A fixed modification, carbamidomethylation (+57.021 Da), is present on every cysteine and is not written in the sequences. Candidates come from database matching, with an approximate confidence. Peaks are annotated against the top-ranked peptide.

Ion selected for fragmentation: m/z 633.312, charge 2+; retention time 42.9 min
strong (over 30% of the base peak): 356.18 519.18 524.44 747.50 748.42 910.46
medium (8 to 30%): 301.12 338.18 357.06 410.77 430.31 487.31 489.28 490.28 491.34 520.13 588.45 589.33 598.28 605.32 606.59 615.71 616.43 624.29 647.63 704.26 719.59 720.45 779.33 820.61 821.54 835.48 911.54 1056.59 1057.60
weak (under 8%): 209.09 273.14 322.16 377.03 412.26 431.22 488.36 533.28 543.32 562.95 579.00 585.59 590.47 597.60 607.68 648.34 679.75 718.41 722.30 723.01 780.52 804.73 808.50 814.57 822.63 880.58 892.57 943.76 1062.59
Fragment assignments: 338.18 [b3-H2O] | 356.18 [b3] | 357.06 [b3 M+1] | 487.31 [y4] | 488.36 [y4 M+1] | 491.34 [a4] | 519.18 [b4] | 520.13 [b4 M+1] | 524.44 [y8++] | 598.28 [b5-H2O] | 616.43 [b5] | 624.29 [prec-H2O++] | 747.50 [y6] | 748.42 [y6 M+1] | 779.33 [b6] | 780.52 [b6 M+1] | 910.46 [y7] | 911.54 [y7 M+1] | 1062.59 [b8]
Ranked matches:
  AFHYPYPWGK - near certain, 99%
PTMs: none | Formula: C65H80N14O13 | Calculated monoisotopic mass: 1264.6029 Da | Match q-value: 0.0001

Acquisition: Species of origin: Cutibacterium granulosum DSM 20700. The enzyme used for digestion was trypsin. Tandem mass spectra were obtained on Orbitrap Fusion Lumos by means of CID fragmentation. MS2 resolution: low (0.5 m/z tolerance).